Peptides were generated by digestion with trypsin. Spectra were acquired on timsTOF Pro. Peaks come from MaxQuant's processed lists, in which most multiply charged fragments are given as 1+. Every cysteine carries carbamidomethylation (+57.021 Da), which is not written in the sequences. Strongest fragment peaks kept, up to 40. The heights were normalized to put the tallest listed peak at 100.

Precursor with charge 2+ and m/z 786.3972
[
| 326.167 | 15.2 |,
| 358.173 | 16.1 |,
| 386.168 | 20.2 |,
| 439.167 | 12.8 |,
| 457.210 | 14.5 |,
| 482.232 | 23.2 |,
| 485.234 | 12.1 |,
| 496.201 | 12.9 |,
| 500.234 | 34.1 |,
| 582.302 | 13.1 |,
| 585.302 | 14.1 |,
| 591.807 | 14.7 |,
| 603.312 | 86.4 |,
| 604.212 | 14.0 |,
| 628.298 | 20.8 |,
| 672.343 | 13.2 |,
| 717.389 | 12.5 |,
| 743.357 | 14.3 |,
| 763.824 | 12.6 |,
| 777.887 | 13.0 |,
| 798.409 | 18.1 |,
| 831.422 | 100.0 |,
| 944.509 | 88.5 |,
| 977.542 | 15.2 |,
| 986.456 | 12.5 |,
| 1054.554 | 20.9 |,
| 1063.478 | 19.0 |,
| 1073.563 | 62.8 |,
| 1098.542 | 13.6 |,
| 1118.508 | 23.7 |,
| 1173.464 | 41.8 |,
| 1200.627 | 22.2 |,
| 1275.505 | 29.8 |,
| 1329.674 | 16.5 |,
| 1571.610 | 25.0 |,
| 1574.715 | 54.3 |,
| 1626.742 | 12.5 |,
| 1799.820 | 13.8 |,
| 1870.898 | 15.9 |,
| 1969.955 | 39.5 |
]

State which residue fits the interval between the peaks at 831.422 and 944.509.
The gap amounts to 113.087; the matching residue is leucine or isoleucine (L/I) at residue mass 113.084.

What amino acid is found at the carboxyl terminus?
Residue: arginine (R).

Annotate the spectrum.
y5 603.312; y7 +DI 831.422; y8 +L 944.509; y10 +QQ 1200.627; y11 +E 1329.674; b4 500.234; b5 +Q 628.298; b9 1098.542; y5-H2O 585.302; y9-H2O 1054.554; y10-H2O^2 591.807; b4-H2O 482.232; prec-NH3^2 777.887; int. EQQ 386.168; int. QQLD 485.234

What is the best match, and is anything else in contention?
LEEQQLDIEGELR [very strong]

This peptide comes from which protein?
MICAL-like protein 2 (MICALL2, Q8IY33), residues 807 to 819.

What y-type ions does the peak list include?
y5, y7, y8, y10 and y11.

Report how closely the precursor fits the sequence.
Computed m/z 786.3992, giving -2.6 ppm error.